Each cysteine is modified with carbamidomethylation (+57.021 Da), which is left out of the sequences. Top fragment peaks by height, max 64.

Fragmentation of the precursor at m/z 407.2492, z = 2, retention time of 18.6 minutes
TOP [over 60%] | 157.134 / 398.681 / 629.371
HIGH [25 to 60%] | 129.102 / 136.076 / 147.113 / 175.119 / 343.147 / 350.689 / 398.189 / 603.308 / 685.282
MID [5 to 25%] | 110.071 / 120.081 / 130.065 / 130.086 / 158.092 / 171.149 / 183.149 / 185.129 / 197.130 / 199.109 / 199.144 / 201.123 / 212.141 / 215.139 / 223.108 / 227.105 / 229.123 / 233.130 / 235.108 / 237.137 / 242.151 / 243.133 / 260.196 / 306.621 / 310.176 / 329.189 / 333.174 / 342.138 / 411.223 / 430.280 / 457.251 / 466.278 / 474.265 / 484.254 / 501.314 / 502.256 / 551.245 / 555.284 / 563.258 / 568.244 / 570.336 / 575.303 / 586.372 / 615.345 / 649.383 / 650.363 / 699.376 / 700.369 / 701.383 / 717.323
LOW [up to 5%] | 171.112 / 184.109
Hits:
#1 AIGAALAAR - very strong
Elemental formula: C35H64N12O10
Theoretical neutral mass: 812.4868 Da
Measured neutral mass: 812.484 Da
What each peak is: 629.371 y7 | 157.134 a2 | 175.119 y1 | 185.129 b2 | 501.314 y5 | 242.151 b3 | 430.280 y4 | 158.092 y1-NH3

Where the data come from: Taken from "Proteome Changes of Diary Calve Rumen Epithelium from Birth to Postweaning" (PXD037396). Species of origin: Bos taurus. Sample conditions: strain: Holstein; material: rumen epithelium. Proteins were subjected to digestion with trypsin. Acquisition details: instrument Q Exactive HF, fragmentation HCD.